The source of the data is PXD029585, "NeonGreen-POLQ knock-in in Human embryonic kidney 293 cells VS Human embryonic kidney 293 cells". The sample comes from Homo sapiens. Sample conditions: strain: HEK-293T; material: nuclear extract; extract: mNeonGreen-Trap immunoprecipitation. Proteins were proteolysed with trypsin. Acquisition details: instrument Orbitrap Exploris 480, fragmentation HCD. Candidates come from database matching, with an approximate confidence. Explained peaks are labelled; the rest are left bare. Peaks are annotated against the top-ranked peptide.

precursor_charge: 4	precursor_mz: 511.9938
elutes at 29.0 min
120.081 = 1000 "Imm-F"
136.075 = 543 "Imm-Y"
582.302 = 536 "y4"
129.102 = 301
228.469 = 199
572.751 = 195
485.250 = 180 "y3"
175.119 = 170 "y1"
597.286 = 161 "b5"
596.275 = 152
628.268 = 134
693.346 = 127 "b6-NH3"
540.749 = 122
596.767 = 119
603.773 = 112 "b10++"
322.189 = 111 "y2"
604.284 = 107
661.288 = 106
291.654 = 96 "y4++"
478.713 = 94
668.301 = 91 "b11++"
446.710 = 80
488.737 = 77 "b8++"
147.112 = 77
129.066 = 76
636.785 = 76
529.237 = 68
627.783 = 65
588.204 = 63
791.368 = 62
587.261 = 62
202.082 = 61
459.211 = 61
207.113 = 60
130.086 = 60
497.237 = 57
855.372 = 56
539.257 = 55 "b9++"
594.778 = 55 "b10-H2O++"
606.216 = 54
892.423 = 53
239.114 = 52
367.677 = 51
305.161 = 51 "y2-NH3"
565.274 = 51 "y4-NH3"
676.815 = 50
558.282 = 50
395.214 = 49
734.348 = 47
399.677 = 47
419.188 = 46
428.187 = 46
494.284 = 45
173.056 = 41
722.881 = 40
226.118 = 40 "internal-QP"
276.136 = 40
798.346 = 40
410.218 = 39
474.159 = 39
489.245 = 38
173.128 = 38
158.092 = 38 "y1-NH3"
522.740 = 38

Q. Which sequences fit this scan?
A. M(+15.99)SKPHLHETEEQPYFR, 99%
Another precursor seems to contribute: YGDGGSSFQSTTGHCVHM(+15.99)R, charge 4, m/z 511.47; its peaks: y3 at 459.211 | y4 at 558.282 | y5 at 661.288 | y6 at 798.346 | y7 at 855.372